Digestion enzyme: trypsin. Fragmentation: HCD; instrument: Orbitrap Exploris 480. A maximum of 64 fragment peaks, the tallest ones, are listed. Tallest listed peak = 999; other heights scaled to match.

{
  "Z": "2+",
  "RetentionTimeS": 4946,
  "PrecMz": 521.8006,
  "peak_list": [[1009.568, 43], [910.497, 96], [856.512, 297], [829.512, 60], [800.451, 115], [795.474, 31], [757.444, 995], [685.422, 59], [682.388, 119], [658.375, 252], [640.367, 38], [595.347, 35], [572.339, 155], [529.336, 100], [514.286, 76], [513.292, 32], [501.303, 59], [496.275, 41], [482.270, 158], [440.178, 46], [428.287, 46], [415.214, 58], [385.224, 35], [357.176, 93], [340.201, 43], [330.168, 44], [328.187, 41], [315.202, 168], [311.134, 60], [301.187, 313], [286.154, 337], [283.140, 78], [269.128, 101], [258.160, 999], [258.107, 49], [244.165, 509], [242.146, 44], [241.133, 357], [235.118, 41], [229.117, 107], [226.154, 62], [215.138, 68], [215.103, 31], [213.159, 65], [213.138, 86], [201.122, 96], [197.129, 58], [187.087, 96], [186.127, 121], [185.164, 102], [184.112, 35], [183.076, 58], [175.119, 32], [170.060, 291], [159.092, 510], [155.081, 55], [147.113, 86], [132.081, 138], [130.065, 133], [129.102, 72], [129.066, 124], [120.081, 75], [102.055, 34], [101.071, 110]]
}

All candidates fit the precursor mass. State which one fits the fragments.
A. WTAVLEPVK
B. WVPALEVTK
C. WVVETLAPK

Select C (WVVETLAPK). Matched b and y ions by option: 2 for A, 4 for B and 10 for C.

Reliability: very strong
Peak assignments: 147.113 [y(1)] | 244.165 [y(2)] | 315.202 [y(3)] | 428.287 [y(4)] | 529.336 [y(5)] | 658.375 [y(6)] | 757.444 [y(7)] | 856.512 [y(8)] | 286.154 [b(2)] | 385.224 [b(3)] | 129.102 [y(1)-H2O] | 226.154 [y(2)-H2O] | 640.367 [y(6)-H2O] | 258.160 [a(2)] | 197.129 [int. TL-H2O] | 201.122 [int. VE-CO] | 215.138 [int. TL] | 229.117 [int. VE] | 328.187 [int. VVE] | 330.168 [int. VET] | 102.055 [E immonium] | 159.092 [W immonium]
Probable second peptide in the scan: GALDIASLPGK (2+), giving 129.066 [b(2)] | 301.187 [y(3)] | 357.176 [b(4)] | 501.303 [y(5)] | 572.339 [y(6)] | 685.422 [y(7)] | 800.451 [y(8)]